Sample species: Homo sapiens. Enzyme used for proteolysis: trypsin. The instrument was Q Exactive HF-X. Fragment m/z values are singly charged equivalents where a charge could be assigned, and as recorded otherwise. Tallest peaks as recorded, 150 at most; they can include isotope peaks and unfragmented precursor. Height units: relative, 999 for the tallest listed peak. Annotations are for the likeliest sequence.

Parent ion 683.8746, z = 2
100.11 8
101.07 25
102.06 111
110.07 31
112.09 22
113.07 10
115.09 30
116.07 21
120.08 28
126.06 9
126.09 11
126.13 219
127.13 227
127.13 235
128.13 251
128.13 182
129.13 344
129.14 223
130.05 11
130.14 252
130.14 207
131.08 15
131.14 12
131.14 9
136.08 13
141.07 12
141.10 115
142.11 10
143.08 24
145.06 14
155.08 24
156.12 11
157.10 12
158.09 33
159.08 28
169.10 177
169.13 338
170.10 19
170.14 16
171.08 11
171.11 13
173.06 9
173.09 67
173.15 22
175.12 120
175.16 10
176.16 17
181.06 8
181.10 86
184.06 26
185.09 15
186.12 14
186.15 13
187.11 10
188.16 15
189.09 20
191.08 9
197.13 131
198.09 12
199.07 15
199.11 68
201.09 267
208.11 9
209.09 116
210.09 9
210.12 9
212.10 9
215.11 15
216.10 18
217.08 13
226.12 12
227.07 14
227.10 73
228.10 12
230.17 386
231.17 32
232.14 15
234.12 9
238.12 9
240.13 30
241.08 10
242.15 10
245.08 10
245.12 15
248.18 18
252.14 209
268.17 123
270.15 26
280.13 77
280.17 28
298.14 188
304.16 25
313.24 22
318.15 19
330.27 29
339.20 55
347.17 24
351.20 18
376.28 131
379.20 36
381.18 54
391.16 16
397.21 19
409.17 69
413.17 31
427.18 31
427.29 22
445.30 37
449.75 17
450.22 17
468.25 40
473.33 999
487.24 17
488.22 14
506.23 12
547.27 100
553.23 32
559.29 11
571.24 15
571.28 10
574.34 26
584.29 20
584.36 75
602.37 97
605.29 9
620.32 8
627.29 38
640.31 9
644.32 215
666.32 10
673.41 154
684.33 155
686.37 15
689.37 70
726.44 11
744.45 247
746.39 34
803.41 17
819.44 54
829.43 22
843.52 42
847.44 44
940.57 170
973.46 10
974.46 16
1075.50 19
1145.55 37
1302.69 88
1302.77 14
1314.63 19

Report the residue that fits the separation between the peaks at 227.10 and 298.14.
The separation is 71.04, consistent with alanine (A) at residue mass 71.04.

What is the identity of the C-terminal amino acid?
K, that is, lysine.

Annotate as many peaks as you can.
102.06,a1
126.13,reporter ion
127.13,reporter ion
127.13,reporter ion
128.13,reporter ion
128.13,reporter ion
129.13,reporter ion
129.14,reporter ion
130.14,reporter ion
130.14,reporter ion
131.14,reporter ion
131.14,reporter ion
199.11,a2
209.09,b2-H2O
227.10,b2
230.17,intact tag
231.17,intact tag 13C
242.15,int. VAA
268.17,int. PVA
270.15,a3
280.13,b3-H2O
298.14,b3
339.20,int. PVAA
376.28,y1
397.21,int. AEPV
409.17,b4-H2O
427.18,b4
468.25,int. PVAAE
473.33,y2
506.23,b5-H2O
584.36,y3-H2O
602.37,y3
605.29,b6-H2O
673.41,y4
726.44,y5-H2O
744.45,y5
843.52,y6
940.57,y7

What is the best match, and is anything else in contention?
EPAEPVAAEPK[+229.1629] [0.99]

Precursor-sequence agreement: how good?
The expected m/z is 683.8744, making the error +0.3 ppm.

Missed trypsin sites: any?
No, none.